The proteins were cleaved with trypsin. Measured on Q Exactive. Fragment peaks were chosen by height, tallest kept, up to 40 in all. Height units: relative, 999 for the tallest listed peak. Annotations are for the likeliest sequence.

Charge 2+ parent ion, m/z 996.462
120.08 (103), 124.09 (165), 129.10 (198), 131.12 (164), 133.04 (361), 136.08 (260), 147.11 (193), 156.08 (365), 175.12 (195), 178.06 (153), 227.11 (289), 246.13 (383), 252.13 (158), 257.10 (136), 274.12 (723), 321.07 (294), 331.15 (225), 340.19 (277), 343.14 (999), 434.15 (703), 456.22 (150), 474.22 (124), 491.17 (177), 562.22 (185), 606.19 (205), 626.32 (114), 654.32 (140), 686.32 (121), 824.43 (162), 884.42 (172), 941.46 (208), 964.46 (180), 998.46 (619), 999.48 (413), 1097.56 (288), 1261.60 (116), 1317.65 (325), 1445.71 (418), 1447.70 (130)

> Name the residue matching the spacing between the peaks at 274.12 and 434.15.
The interval measures 160.03 and matches cysteine (C) with carbamidomethylation, residue mass 160.03.

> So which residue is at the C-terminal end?
The residue is histidine (H).

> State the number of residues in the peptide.
19 residues long.

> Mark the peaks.
133.04 = imm(C(cam)); 136.08 = imm(Y); 156.08 = y1; 227.11 = y2; 246.13 = a2; 274.12 = b2; 321.07 = int. C[Carbamidomethyl]C[Carbamidomethyl]; 340.19 = y3; 434.15 = b3; 491.17 = int. C[Carbamidomethyl]C[Carbamidomethyl]IG; 686.32 = y6; 884.42 = y8; 941.46 = y9; 998.46 = y10; 1097.56 = y11; 1317.65 = y13

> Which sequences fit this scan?
#1 IC[Carbamidomethyl]C[Carbamidomethyl]IGAGYVGGPTC[Carbamidomethyl]SVIAH	99%

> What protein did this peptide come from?
UDP-glucose 6-dehydrogenase (Ugdh, A6JDD9), residues 7 to 25.